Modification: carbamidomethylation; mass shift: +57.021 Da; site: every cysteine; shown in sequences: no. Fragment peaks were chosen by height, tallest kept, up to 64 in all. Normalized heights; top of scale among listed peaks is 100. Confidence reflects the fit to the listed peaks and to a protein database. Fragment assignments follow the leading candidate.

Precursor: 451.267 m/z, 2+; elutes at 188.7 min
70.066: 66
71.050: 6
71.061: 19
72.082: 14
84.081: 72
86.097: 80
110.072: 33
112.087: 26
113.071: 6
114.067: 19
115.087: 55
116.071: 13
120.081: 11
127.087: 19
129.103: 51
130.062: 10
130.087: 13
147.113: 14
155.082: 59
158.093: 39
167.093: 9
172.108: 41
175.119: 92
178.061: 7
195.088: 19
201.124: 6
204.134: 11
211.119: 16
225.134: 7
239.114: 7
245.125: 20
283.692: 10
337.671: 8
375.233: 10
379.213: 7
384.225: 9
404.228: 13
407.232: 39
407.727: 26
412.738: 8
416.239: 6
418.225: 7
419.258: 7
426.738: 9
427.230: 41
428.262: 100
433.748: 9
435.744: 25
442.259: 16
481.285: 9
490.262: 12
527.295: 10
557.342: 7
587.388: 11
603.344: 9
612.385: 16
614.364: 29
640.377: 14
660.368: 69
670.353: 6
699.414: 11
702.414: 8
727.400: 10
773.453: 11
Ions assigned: 175.119 = y1 +R, 375.233 = y3 +IS, 773.453 = y6 +RIE, 527.295 = b4, 640.377 = b5 +I, 727.400 = b6 +S, 158.093 = y1-NH3, 245.125 = y2-NH3, 612.385 = a5, 699.414 = a6, 442.259 = p-H2O++, 86.097 = imm L/I, 112.087 = imm R-NH3
Interpretation: QRIEISR [0.45] or QLRELSR [0.10] or ARVAELSR [0.05]
Different peptides fit this precursor.

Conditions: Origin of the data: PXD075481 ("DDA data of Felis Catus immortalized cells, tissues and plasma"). Sample source (organism): Felis catus. Conditions of this sample: material: brain tissue; health: healthy. Cleavage enzyme: trypsin. Mass spectrometer: Q Exactive HF. Fragmentation method: HCD.